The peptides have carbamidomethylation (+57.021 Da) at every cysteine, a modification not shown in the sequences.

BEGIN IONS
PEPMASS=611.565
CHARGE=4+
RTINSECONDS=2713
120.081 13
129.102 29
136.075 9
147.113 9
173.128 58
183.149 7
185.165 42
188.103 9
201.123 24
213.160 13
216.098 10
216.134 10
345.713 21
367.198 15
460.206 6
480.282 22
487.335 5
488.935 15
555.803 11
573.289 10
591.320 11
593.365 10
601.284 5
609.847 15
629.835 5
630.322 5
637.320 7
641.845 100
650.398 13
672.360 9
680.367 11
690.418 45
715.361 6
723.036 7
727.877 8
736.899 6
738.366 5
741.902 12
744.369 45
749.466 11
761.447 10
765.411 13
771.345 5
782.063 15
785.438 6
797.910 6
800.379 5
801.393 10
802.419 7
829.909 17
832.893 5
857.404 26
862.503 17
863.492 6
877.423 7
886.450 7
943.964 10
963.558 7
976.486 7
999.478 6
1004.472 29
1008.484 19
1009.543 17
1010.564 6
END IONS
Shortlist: {"VISKEDIGM[Oxidation]DSDKFTAPIIGYK": 0.99}
Calculated monoisotopic mass: 2442.2352 Da; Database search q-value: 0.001; Precursor neutral mass: 2442.231 Da
Ion assignments: 147.113 y1, 367.198 y3, 480.282 y4, 593.365 y5, 690.418 y6, 345.713 y6^2, 862.503 y8, 727.877 y13^2, 801.393 y14^2, 829.909 y15^2, 886.450 y16^2, 943.964 y17^2, 1008.484 y18^2, 715.361 y19^3, 744.369 y20^3, 782.063 y21^3, 213.160 b2, 672.360 b6, 785.438 b7, 877.423 b16^2, 129.102 y1-18, 797.910 y15-64^2, 976.486 y18-64^2, 999.478 y18-18^2, 832.893 b15-18^2, 185.165 a2, 173.128 internal IS-28, 201.123 internal IS, 216.134 internal SK, 460.206 internal SKED, 120.081 imm(F), 136.075 imm(Y)

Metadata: Sample from Saccharomyces cerevisiae. The sample: material: purified SWI/SNF complex bound to nucleosomes; treatment: BS3 crosslinking; dose: 115 uM BS3; time: 2 h crosslinking. The enzyme used for digestion was trypsin. Note that the data were acquired on LTQ Orbitrap Elite with HCD fragmentation.